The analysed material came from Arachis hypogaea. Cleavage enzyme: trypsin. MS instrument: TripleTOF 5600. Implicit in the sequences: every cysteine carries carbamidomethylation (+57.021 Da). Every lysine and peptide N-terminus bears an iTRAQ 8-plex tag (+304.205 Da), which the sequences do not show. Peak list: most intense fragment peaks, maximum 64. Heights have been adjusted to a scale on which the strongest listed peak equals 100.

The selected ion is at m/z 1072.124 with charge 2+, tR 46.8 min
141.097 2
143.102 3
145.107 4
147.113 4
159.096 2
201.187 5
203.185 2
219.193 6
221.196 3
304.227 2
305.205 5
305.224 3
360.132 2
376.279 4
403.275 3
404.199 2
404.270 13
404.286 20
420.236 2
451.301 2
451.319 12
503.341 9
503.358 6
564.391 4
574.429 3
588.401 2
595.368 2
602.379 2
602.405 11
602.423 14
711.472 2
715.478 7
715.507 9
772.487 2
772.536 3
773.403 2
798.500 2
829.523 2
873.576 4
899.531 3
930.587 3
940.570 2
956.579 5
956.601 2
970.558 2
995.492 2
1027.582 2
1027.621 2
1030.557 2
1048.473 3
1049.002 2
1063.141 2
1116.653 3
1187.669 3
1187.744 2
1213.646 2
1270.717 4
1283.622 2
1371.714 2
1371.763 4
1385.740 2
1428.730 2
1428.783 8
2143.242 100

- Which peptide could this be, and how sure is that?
  1. VVVLGTGWAGTSFLK 0.99

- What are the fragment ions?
  376.279 a1; 404.286 b1; 451.319 y1; 503.341 b2; 574.429 a3; 602.423 b3; 711.472 y3; 715.507 b4; 772.536 b5; 798.500 y4; 873.576 b6; 930.587 b7; 956.579 y6; 1027.621 y7; 1063.141 precursor-H2O++; 1116.653 b8; 1270.717 y9; 1371.763 y10; 1428.783 y11

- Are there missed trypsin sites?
  None were missed.

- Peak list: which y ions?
  y1, y3, y4, y6, y7, y9, y10 and y11.

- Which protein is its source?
  NADH:ubiquinone reductase (non-electrogenic) (Ahy_B03g066936, A0A445A5B6), residues 61 to 75 (other genes whose proteins hold it: 4).

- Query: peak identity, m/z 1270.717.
  The peak at m/z 1270.717 comes from y9, that is, the last 9 residues (GWAGTSFLK), charge 1+.